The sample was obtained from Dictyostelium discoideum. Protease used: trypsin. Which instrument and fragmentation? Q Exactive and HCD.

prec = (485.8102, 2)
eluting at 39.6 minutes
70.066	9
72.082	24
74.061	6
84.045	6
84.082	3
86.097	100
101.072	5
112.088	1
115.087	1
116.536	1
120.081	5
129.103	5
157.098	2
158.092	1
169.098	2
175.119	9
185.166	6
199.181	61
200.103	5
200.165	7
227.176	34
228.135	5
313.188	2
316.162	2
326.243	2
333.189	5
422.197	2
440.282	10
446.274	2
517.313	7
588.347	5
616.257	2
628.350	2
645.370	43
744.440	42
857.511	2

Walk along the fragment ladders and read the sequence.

Precursor m/z 485.8102 at 2+ works out to 969.606 Da neutral mass.

The y ions, taken from the C-terminus, build up from water plus a proton (19.018):
y1 175.119: +156.101 = R
y3 333.189: +158.070 = a gap that fits A + S, or G + T (order open)
y4 446.274: +113.085 = L/I
y5 517.313: +71.039 = A
y6 588.347: +71.034 = A
y7 645.370: +57.023 = G
y8 744.440: +99.070 = V
From the final y ion to the full peptide (MH+): 226.17 = possibly L/I + L/I

The b series goes from the N-terminus, and its starting value is a proton (1.007):
b2 227.176: +226.169 = possibly L/I + L/I
b3 326.243: +99.067 = V

Partial sequence: (226.169 Da)VGAAL(158.070 Da)R. Any L could be I.

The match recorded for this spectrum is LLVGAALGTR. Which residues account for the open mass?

- LL: calculated 226.168, observed 226.169
- GT: calculated 158.069, observed 158.070
Total: 969.597 Da calculated, 969.606 Da from the precursor.

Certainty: very strong
Identified fragments: 72.08 = imm V; 74.06 = imm T; 86.10 = imm L/I; 112.09 = imm R-NH3; 129.10 = internal VG-CO; 157.10 = internal VG; 158.09 = y1-NH3; 175.12 = y1; 199.18 = a2; 200.10 = internal GAA; 227.18 = b2; 228.14 = internal VGA; 313.19 = internal GAAL; 316.16 = y3-NH3; 326.24 = b3; 333.19 = y3; 446.27 = y4; 517.31 = y5; 588.35 = y6; 628.35 = y7-NH3; 645.37 = y7; 744.44 = y8